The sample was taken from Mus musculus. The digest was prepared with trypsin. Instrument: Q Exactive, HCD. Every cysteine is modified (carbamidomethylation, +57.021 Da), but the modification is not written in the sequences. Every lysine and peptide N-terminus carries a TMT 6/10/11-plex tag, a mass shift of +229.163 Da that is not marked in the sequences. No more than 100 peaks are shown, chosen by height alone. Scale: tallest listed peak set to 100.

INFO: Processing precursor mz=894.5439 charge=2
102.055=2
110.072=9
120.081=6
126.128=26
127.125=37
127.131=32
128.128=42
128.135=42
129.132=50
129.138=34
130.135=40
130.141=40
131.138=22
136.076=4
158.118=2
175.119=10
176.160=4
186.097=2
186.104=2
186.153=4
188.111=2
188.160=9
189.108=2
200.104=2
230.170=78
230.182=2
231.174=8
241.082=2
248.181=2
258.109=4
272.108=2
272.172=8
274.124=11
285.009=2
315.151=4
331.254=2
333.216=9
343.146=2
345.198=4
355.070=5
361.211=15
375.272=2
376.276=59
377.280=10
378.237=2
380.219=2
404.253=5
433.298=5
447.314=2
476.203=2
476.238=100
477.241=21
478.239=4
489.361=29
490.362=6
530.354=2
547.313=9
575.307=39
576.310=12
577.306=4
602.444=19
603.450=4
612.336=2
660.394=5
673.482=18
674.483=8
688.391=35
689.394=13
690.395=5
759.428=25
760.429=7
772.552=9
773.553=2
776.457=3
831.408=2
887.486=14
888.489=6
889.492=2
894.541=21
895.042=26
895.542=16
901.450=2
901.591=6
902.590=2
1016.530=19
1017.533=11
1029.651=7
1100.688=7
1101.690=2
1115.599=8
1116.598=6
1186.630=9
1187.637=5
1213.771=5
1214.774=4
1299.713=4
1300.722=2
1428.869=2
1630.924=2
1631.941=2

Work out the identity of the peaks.
376.276 y1, 489.361 y2, 602.444 y3, 673.482 y4, 772.552 y5, 901.591 y6, 1029.651 y7, 1100.688 y8, 1213.771 y9, 361.211 b1, 476.238 b2, 575.307 b3, 688.391 b4, 759.428 b5, 887.486 b6, 1016.530 b7, 1115.599 b8, 1186.630 b9, 1299.713 b10, 333.216 a1, 547.313 a3, 660.394 a4, 894.541 parent^2, 200.104 int AQ, 258.109 int QE, 102.055 imm E, 230.170 whole tag, 126.128 reporter ion, 127.125 reporter ion, 127.131 reporter ion, 128.128 reporter ion, 128.135 reporter ion, 129.132 reporter ion, 129.138 reporter ion, 130.135 reporter ion, 130.141 reporter ion, 131.138 reporter ion, 231.174 whole tag+i, 377.280 y1+i, 477.241 b2+i, 490.362 y2+i, 576.310 b3+i, 603.450 y3+i, 674.483 y4+i, 689.394 b4+i, 690.395 b4+2i, 760.429 b5+i, 773.553 y5+i, 888.489 b6+i, 889.492 b6+2i, 895.042 parent^2+i, 895.542 parent^2+2i, 902.590 y6+i, 1017.533 b7+i, 1101.690 y8+i, 1116.598 b8+i, 1187.637 b9+i, 1214.774 y9+i, 1300.722 b10+i

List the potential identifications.
MDVLAQEVALLK
Posterior probability: 99%
Close rivals: none

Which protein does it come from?
Tetranectin (Clec3b, P43025), residues 51 to 62.